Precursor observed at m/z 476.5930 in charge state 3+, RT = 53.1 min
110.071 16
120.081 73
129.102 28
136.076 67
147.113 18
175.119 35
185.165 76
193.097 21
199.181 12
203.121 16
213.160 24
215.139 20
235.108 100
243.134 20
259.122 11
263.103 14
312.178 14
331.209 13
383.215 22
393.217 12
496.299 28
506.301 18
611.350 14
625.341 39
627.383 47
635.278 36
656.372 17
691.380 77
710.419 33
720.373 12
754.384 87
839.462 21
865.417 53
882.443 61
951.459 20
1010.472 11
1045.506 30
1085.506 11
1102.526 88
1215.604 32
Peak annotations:
ion	m/z
y1 +R	175.119
y2 +H	312.178
y3 +A	383.215
y4 +L	496.299
y5 +E	625.341
y6 +E	754.384
y7 +Q	882.443
y8 +Y	1045.506
y9 +G	1102.526
y10 +L	1215.604
b2 +VI	213.160
y7-NH3	865.417
y9-NH3	1085.506
b6-H2O	656.372
a2	185.165
int EL-CO	215.139
int EL	243.134
Imm-H	110.071
Imm-Y	136.076
Proposed peptide: VILGYQEELAHR - 99%
Calculated mass: 1426.7569 Da | Precursor mass error: +0.2 ppm | Explained intensity: 55% | Neutral mass: 1426.757 Da | Order not shown by the fragments: V1-I2

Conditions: Digestion enzyme: trypsin. Instrument of acquisition: Orbitrap Exploris 480.